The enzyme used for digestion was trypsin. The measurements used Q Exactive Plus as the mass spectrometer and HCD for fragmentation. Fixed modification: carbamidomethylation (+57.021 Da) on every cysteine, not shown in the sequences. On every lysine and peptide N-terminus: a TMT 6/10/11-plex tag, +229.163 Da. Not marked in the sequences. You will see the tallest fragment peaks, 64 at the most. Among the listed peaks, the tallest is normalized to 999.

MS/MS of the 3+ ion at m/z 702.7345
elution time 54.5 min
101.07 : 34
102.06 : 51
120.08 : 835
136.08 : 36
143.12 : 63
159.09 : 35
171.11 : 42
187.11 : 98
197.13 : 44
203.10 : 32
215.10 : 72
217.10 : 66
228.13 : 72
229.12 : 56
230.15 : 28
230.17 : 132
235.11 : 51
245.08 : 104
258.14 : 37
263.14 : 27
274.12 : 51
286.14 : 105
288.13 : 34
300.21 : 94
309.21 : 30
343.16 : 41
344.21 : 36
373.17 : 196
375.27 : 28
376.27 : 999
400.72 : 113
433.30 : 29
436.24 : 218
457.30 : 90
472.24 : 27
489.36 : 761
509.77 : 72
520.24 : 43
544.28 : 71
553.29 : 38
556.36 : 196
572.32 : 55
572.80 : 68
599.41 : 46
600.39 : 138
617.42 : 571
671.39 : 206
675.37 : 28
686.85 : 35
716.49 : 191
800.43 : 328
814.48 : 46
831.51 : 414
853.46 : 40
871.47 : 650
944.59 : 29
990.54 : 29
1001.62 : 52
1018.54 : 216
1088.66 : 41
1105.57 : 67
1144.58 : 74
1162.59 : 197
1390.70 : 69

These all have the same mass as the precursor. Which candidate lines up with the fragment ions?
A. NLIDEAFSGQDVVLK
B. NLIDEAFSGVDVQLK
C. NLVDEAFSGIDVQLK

C.

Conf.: 99%
Labelled peaks:
ion	m/z
y1	376.27
y2	489.36
y3	617.42
y3^2	309.21
y4	716.49
y5	831.51
y6	944.59
y7	1001.62
b1	344.21
b2	457.30
b3	556.36
b4	671.39
b5	800.43
b6	871.47
b7	1018.54
b8	1105.57
b9	1162.59
b11	1390.70
y3-H2O	599.41
y3-NH3	600.39
y5-NH3	814.48
b6-H2O	853.46
b9-H2O	1144.58
a7	990.54
internal GI-CO	143.12
internal GI	171.11
internal VD-CO	187.11
internal VD	215.10
internal FS-H2O	217.10
internal VQ	228.13
internal ID	229.12
internal FS	235.11
internal DE	245.08
internal SGI	258.14
internal GID	286.14
internal DVQ	343.16
internal SGID	373.17
immonium Q	101.07
immonium E	102.06
immonium F	120.08
tag ion	230.17